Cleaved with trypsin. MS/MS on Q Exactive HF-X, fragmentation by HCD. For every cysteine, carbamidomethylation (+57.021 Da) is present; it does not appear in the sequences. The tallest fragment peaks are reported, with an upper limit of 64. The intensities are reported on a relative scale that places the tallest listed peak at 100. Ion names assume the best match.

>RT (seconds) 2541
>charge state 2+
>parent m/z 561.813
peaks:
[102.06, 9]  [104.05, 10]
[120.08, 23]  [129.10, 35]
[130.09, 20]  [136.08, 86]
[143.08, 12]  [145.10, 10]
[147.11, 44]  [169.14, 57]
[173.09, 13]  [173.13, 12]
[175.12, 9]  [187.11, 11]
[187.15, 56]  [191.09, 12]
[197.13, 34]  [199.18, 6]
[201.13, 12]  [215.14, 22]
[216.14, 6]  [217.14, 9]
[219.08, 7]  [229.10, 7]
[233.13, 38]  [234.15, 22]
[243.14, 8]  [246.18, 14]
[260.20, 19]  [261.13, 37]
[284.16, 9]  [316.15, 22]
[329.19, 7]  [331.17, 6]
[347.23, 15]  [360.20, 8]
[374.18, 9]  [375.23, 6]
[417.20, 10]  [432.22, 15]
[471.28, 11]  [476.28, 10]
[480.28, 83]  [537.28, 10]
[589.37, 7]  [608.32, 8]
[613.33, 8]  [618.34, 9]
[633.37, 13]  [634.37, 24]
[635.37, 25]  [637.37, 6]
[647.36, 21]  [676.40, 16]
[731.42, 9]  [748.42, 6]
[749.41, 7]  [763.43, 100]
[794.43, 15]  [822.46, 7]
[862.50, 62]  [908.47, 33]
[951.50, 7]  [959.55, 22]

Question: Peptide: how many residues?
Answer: It has 10 residues.

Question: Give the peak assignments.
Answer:
763.43  y7
136.08  imm. Y
480.28  y9++
862.50  y8
169.14  PV-CO internal
147.11  y1
233.13  a2
261.13  b2
129.10  y1-H2O
197.13  PV internal
959.55  y9
234.15  y2
215.14  LE-CO internal
130.09  y1-NH3
676.40  y6
347.23  y3
173.13  SL-CO internal
201.13  SL internal
471.28  y9-H2O++
187.11  VS internal
417.20  SSLE internal
476.28  y4
102.06  imm. E
284.16  PVS internal
243.14  LE internal
360.20  b3
613.33  PVSSLE internal
589.37  y5
216.14  y2-H2O

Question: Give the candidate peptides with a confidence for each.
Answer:
* YPVSSLEISK | 0.99

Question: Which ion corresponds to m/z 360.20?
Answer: m/z 360.20 is labelled b3, which refers to the first 3 residues (YPV), charge 1+.

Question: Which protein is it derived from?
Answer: Deoxyguanosinetriphosphate triphosphohydrolase (MX635_02410, A0AAW8R726, Carnobacterium divergens), residues 196 to 205 (not unique: other genes encoding it, 1).

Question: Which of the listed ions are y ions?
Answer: y1, y2, y3, y4, y5, y6, y7, y8 and y9.